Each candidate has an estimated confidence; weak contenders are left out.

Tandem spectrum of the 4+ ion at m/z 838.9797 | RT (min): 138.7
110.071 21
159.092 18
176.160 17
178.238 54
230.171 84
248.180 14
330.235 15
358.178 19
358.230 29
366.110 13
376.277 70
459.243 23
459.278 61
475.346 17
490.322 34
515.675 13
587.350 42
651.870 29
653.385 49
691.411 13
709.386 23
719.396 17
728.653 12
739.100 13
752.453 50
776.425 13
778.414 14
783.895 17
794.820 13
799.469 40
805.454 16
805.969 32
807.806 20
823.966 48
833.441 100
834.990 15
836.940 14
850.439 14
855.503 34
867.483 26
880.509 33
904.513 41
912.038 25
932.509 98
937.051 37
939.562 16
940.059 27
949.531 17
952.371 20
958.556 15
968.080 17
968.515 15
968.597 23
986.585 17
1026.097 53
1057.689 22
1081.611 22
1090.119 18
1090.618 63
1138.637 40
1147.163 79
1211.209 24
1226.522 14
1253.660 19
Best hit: GATPYGGVK(tmt)LEDLIVK(tmt)DGLTDVYNK(tmt), high, 99%
Calculated monoisotopic mass: 3351.8898 Da
Source protein: Acetyl-CoA acetyltransferase, mitochondrial (ACAT1, A0ABI7XE45)
Position in protein: 166-190
Protein's organism: Felis catus
Precursor neutral mass: 3351.890 Da
Order not shown by the fragments: G1-K9, L19-T20
Peak identities: tag ion (230.171) | y1 (376.277) | y2 (490.322) | b10(2+) (587.350) | b11(2+) (651.870) | y3 (653.385) | b12(2+) (709.386) | b17(3+) (739.100) | y4 (752.453) | y10(2+) (805.969) | y11(2+) (855.503) | y5 (867.483) | y12(2+) (912.038) | y13(2+) (968.597) | y14(2+) (1026.097) | y7 (1081.611) | y15(2+) (1090.618) | y8 (1138.637) | y16(2+) (1147.163) | y9 (1253.660)

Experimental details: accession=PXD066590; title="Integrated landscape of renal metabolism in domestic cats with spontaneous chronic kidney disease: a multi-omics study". The sample was taken from Felis catus. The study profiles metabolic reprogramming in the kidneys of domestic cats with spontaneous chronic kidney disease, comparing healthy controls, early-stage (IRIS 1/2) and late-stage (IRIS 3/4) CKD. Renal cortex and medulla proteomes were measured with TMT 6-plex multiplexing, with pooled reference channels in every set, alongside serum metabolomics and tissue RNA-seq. Sample details: material: kidney medulla. Protease used: trypsin. Instrument used: Orbitrap Fusion Lumos.